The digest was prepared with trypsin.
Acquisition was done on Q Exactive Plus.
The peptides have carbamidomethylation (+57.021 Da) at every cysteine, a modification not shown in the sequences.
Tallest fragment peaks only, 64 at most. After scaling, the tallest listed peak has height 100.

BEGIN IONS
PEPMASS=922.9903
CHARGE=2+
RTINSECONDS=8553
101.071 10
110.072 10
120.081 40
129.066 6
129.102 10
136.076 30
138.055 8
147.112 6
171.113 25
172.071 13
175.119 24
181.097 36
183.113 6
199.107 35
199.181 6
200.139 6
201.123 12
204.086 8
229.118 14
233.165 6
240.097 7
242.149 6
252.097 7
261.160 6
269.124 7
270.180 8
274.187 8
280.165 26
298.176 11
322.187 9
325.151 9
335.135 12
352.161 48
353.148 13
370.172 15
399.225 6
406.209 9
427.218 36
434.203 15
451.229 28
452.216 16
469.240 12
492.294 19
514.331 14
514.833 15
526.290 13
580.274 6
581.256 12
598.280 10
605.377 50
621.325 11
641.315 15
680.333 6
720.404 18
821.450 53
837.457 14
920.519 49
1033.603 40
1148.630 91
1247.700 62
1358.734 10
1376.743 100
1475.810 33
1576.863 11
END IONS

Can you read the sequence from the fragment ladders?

The neutral mass calculated from the precursor m/z 922.9903 and charge 2+ is 1843.966 Da.

From the C-terminus, the y series, with water plus one proton (19.018) as its origin:
y1 175.119: +156.101 = R
y2 322.187: +147.068 = F
y4 492.294: +170.107 = perhaps A + V, or G + L/I (order unknown)
y5 605.377: +113.083 = L/I
y6 720.404: +115.027 = D
y7 821.450: +101.046 = T
y8 920.519: +99.069 = V
y9 1033.603: +113.084 = L/I
y10 1148.630: +115.027 = D
y11 1247.700: +99.070 = V
y12 1376.743: +129.043 = E
y13 1475.810: +99.067 = V
y14 1576.863: +101.053 = T
Last y ion to whole peptide (MH+): 268.11 = perhaps H + M (order unknown)

Stepping through the b ions from the N-terminus, beginning from a proton (1.007):
b2 172.071: +171.064 = perhaps G + N (order unknown)
b3 269.124: +97.053 = P
b4 370.172: +101.048 = T
b5 469.240: +99.068 = V
b6 598.280: +129.040 = E

That gives <171.064>PTVEVDLVTDL<170.107>FR; these steps do not settle the rest. I and L are not distinguished.

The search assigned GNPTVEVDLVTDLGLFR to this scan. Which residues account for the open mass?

171.064 Da is GN, whose residues add up to 171.064.
170.107 Da is GL, whose residues add up to 170.106.
Total: 1843.968 Da calculated, 1843.966 Da from the precursor.

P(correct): 99%
Annotation:
* 120.081 = imm. F
* 171.113 = internal LG
* 172.071 = b2
* 175.119 = y1
* 181.097 = internal PT-H2O
* 183.113 = internal TV-H2O
* 199.107 = internal PT
* 201.123 = internal TV
* 229.118 = internal VE
* 233.165 = internal LF-CO
* 252.097 = b3-NH3
* 261.160 = internal LF
* 269.124 = b3
* 280.165 = internal PTV-H2O
* 298.176 = internal PTV
* 322.187 = y2
* 352.161 = b4-H2O
* 353.148 = b4-NH3
* 370.172 = b4
* 399.225 = internal DLGL
* 427.218 = internal PTVE
* 451.229 = b5-H2O
* 452.216 = b5-NH3
* 469.240 = b5
* 492.294 = y4
* 526.290 = internal PTVEV
* 580.274 = b6-H2O
* 581.256 = b6-NH3
* 598.280 = b6
* 605.377 = y5
* 641.315 = internal PTVEVD
* 720.404 = y6
* 821.450 = y7
* 837.457 = y15++
* 920.519 = y8
* 1033.603 = y9
* 1148.630 = y10
* 1247.700 = y11
* 1358.734 = y12-H2O
* 1376.743 = y12
* 1475.810 = y13
* 1576.863 = y14